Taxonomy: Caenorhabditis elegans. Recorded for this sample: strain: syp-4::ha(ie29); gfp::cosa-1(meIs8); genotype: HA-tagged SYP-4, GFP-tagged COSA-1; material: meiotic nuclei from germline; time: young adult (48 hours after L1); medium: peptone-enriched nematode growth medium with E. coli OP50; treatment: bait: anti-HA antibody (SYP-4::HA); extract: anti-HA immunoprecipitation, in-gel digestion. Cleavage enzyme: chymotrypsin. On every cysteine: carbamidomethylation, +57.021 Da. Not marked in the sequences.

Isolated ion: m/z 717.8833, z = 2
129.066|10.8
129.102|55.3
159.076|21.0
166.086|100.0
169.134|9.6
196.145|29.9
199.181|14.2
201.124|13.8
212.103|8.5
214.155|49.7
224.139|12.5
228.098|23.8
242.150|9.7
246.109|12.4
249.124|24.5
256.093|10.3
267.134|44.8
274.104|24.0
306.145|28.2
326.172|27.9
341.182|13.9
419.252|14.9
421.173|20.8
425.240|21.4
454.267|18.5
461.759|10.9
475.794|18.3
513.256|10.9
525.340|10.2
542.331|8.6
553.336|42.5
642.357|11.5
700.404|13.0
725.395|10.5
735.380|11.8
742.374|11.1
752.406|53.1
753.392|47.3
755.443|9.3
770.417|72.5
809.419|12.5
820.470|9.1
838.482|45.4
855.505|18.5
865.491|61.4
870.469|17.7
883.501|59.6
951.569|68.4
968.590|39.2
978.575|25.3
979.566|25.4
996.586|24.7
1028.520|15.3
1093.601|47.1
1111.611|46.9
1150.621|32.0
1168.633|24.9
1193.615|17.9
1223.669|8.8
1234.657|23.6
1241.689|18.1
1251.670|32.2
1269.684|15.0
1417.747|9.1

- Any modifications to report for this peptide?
  Modifications to report: none.

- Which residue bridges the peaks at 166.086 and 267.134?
  For a gap of 101.048, the match is threonine (T), with residue mass 101.048.

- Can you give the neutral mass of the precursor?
  The calculation (m/z − 1.00728) × 2 returns 1433.752 Da.

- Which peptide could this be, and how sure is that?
  QIKREDLIDGTF (prob. 99%)

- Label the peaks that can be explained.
  y1 at 166.086, y2 at 267.134, y10 at 1193.615, b2 at 242.150, b6 at 770.417, b7 at 883.501, b8 at 996.586, b9 at 1111.611, b10 at 1168.633, b11 at 1269.684, y2-H2O at 249.124, y3-H2O at 306.145, y4-H2O at 421.173, b2-H2O at 224.139, b6-H2O at 752.406, b6-NH3 at 753.392, b7-H2O at 865.491, b8-H2O at 978.575, b8-NH3 at 979.566, b9-H2O at 1093.601, b10-H2O at 1150.621, b11-H2O at 1251.670, a2 at 214.155, a7 at 855.505, a8 at 968.590, a11 at 1241.689, internal GT at 159.076, internal DGT-H2O at 256.093, internal DGT at 274.104

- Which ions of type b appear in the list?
  b2, b6, b7, b8, b9, b10 and b11.

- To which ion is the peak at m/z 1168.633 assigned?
  m/z 1168.633 is assigned as b10, that is, the first 10 residues (QIKREDLIDG), charge 1+.

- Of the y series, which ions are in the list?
  y1, y2 and y10.

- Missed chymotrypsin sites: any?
  The enzyme failed to cut after L7, giving a count of 1.